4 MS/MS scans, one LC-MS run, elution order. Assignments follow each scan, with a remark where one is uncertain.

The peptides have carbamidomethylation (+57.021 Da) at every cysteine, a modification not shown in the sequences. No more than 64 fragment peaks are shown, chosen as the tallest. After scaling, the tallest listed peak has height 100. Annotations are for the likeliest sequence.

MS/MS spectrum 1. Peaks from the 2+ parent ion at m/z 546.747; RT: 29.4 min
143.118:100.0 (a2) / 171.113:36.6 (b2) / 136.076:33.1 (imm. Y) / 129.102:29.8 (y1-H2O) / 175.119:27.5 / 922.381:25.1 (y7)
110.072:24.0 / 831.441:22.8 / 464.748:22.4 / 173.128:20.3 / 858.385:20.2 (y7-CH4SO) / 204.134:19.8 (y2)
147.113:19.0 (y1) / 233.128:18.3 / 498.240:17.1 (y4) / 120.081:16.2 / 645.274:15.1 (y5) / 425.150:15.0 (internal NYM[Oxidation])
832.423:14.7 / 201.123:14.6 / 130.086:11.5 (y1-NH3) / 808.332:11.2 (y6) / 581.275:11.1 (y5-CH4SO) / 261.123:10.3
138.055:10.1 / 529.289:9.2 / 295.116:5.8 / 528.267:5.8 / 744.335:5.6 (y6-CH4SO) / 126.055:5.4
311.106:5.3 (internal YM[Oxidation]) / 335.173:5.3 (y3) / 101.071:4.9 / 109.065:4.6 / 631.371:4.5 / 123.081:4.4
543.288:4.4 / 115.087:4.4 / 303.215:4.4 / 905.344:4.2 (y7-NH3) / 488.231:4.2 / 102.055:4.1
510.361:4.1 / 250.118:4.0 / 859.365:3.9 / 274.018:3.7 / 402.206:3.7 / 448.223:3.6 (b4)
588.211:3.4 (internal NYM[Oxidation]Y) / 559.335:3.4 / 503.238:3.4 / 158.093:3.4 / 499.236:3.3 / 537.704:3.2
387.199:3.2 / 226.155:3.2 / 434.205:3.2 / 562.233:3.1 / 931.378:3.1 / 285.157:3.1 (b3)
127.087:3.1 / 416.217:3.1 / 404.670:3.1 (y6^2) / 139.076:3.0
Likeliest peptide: AVNYM[Oxidation]YMGK (0.99)
Explained intensity: 55%

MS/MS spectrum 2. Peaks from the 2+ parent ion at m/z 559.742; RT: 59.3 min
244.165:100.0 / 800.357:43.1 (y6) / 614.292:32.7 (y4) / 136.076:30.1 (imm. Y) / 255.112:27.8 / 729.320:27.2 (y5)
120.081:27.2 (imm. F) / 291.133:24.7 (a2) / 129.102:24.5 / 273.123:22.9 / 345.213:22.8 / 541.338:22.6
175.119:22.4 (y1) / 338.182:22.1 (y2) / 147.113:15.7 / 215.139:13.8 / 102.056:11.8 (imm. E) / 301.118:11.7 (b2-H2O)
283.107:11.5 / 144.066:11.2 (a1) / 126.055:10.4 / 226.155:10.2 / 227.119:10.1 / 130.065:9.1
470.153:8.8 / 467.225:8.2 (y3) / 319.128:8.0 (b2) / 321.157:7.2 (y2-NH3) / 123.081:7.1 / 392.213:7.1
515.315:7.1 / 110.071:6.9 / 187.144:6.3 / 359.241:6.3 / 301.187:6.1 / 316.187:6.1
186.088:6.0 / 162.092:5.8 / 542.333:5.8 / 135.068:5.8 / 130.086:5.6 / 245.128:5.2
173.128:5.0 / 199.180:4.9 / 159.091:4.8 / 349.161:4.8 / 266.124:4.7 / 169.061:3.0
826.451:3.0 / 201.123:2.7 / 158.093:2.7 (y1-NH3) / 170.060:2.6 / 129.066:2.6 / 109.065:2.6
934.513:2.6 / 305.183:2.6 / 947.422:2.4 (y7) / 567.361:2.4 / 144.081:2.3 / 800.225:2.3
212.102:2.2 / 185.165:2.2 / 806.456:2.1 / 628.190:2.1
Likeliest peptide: [Acetyl]-EFADFEYR (0.99)
Explained intensity: 39%

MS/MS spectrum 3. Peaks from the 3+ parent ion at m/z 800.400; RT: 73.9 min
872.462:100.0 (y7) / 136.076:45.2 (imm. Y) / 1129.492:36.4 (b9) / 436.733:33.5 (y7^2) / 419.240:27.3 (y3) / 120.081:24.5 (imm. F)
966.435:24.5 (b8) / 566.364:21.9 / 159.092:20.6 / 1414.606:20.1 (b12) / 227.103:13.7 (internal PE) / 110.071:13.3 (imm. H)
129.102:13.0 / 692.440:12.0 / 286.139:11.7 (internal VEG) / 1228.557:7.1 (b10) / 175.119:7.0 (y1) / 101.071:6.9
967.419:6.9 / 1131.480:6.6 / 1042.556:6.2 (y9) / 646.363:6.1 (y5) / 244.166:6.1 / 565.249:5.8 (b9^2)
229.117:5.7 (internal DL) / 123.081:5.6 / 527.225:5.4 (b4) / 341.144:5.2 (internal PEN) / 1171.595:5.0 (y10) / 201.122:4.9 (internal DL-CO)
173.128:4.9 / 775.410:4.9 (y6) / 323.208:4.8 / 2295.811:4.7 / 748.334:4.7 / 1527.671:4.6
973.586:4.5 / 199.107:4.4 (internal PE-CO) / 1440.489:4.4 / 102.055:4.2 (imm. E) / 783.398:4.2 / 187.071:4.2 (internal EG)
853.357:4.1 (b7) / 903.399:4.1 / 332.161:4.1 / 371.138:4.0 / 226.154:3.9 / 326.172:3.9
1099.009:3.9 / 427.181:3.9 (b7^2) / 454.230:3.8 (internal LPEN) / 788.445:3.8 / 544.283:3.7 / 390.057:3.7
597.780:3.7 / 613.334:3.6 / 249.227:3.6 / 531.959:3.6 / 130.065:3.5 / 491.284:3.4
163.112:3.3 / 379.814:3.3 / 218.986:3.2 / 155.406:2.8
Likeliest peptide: [Acetyl]-FEAHPNDLYVEGLPENIPFR (0.99)
Explained intensity: 68%

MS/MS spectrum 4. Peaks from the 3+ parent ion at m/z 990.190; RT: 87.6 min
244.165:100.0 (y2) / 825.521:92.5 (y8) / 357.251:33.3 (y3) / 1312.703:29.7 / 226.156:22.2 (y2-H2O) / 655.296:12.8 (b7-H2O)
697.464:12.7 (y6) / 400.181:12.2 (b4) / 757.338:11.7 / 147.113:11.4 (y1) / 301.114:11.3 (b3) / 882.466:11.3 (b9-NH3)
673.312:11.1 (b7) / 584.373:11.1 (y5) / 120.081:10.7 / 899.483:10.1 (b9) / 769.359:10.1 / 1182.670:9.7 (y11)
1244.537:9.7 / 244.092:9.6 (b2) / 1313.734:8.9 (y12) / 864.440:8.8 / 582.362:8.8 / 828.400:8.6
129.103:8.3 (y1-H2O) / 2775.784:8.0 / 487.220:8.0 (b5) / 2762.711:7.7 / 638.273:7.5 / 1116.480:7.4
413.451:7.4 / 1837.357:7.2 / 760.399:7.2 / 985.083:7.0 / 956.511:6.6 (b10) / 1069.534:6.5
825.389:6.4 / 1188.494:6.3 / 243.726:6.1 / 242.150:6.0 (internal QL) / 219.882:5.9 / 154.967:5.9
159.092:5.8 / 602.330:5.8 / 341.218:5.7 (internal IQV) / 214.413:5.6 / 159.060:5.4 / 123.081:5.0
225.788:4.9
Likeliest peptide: NEGVSSVLLGASNADQLMEN[Deamidated]IGAIQVLPK (0.65) / NEGVSSVLLGASNADQLMENIGAIQVLPK as its M+1 isotope (0.25)
Deamidation and a 13C precursor both add about 1 Da.

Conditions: Organism: Homo sapiens. Protease used: trypsin. Fragmentation mode: HCD.